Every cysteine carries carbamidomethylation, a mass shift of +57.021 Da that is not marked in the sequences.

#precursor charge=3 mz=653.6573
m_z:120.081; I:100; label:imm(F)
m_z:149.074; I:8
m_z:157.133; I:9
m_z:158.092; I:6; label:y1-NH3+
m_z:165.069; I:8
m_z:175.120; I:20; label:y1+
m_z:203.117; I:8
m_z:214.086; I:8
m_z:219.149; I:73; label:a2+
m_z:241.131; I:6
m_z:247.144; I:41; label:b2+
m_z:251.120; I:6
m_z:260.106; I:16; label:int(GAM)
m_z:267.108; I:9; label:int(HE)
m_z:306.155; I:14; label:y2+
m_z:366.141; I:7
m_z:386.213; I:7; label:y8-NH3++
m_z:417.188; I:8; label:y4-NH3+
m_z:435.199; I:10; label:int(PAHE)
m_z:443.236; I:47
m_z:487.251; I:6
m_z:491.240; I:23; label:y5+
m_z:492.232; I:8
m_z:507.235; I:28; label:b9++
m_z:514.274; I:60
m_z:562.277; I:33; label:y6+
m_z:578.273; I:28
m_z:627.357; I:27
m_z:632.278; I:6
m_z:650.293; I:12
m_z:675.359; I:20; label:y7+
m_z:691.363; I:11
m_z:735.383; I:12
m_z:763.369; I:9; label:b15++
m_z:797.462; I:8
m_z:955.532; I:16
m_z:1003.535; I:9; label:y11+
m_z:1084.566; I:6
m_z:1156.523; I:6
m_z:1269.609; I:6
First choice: VFM(+15.99)QPAHEGTGIIAGGAMR [99%]
Calculated mass: 1957.9502 Da
Backbone bonds with an ion: 9 of 18
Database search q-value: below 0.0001
Protein match: Small ribosomal subunit protein uS5 (rpsE, B4F1K1)
Observed mass: 1957.950 Da

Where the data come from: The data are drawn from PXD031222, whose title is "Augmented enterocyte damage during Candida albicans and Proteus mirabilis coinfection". Species listed for the study: Candida albicans and Proteus mirabilis HI4320. Experimental condition: strain: HI4320; medium: KBM cell culture medium; treatment: none (unconditioned medium); time: 5 h. Digestion protease: trypsin. Source instrument: Q Exactive HF.